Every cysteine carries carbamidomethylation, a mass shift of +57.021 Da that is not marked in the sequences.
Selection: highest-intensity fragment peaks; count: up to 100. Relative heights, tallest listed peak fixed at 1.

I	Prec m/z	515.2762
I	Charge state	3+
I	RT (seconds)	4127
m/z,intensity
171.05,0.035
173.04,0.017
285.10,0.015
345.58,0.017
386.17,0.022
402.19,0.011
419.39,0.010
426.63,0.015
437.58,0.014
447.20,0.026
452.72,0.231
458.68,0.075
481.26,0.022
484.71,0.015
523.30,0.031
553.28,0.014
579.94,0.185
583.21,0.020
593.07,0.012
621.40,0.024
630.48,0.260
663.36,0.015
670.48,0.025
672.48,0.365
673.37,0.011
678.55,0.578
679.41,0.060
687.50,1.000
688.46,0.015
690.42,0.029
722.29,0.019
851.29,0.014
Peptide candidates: {"GLNTIEIIHEYNK": "high, 99%"}
Mods: none; Chemical formula: C69H110N18O22; Share of listed intensity explained: 75%; Bond coverage: 4 of 12; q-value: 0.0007; From protein: Uncharacterized protein (mhp313, Q600Z0); Residues: 242-254; Protein's organism: Mesomycoplasma hyopneumoniae; Order not shown by the fragments: G1-L2, E6-K13
Annotation: 523.30: y8 2+ | 579.94: y9 2+ | 630.48: y10 2+ | 687.50: y11 2+ | 171.05: b2 | 386.17: b4 | 621.40: y10-H2O 2+ | 678.55: y11-H2O 2+ | 452.72: y11-H2O 3+ | 481.26: b5-H2O

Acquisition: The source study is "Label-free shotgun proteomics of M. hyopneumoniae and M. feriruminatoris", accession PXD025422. Organisms in this study: Mesomycoplasma hyopneumoniae 232 and Mycoplasma feriruminatoris. Whole-proteome label-free shotgun comparison of a slow-growing mycoplasma (M. hyopneumoniae) and a fast-growing one (M. feriruminatoris) to study proteome features linked to growth rate. Cells of each species were grown in their own medium, lysed with urea or SDS buffer, with two biological replicates per condition and species. Experimental condition: strain: 232; material: cells; medium: Hayflick medium without glucose with 0.5% sodium pyruvate; time: 48 h growth. Digestion of the proteins employed trypsin. MS instrument: LTQ Orbitrap Velos | fragmentation: CID. Fragments were measured at unit resolution, so match them within 0.5 m/z.